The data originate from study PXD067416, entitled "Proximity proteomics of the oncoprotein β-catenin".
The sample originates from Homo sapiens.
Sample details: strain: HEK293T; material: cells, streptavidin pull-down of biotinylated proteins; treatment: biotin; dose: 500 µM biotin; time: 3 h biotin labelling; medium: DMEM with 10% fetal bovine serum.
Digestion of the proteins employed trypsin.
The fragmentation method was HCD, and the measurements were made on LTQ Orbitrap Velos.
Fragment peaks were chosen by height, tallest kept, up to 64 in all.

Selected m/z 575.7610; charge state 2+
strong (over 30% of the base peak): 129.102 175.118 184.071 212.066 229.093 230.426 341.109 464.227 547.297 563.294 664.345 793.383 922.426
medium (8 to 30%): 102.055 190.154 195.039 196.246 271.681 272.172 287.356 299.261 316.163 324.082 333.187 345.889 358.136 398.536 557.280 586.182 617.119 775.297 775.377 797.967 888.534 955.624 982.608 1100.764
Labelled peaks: 102.055 = Imm-E; 175.118 = y1; 212.066 = b2-NH3; 229.093 = b2; 316.163 = y3-NH3; 333.187 = y3; 341.109 = b3-NH3; 358.136 = b3; 464.227 = y4; 563.294 = y5; 664.345 = y6; 775.377 = y7-H2O; 793.383 = y7; 922.426 = y8
ID: NNEETVMSAR
Posterior probability: 99%
Error: -0.9 ppm
Explained intensity: 58%
Bonds covered: 7 of 9
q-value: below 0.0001
From protein: Nuclear speckle splicing regulatory protein 1 (NSRP1, Q9H0G5)
Residues: 527-536
Taxon: Homo sapiens
Observed mass: 1149.507 Da